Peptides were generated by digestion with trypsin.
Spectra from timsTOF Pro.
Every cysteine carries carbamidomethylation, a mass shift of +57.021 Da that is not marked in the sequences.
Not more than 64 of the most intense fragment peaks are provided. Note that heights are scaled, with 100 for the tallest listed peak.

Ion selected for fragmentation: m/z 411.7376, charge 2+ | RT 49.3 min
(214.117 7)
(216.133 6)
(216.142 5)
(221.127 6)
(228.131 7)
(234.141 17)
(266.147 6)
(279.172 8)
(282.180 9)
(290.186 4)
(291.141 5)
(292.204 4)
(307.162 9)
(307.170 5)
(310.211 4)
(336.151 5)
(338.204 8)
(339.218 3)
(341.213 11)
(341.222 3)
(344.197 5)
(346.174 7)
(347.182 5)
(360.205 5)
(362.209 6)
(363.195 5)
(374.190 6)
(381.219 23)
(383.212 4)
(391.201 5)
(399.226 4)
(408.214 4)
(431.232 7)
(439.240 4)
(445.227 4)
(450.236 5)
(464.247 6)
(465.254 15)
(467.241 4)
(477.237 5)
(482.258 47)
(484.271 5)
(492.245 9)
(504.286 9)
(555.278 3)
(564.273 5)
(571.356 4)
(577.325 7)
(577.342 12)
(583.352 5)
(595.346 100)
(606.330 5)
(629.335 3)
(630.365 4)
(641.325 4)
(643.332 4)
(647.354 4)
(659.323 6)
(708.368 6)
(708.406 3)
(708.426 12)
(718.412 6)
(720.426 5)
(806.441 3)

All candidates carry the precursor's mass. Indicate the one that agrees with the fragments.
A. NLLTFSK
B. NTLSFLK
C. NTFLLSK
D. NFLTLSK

A
Ion types: b and y; matched: 7 for A, 1 for B, 2 for C and 2 for D.

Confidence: almost certain
Matched peaks: 216.13 (y2-H2O+) | 228.13 (b2+) | 234.14 (y2+) | 341.22 (b3+) | 344.20 (internal LTF-H2O) | 362.21 (internal LTF) | 381.22 (y3+) | 464.25 (y4-H2O+) | 482.26 (y4+) | 577.34 (y5-H2O+) | 595.35 (y5+) | 708.43 (y6+)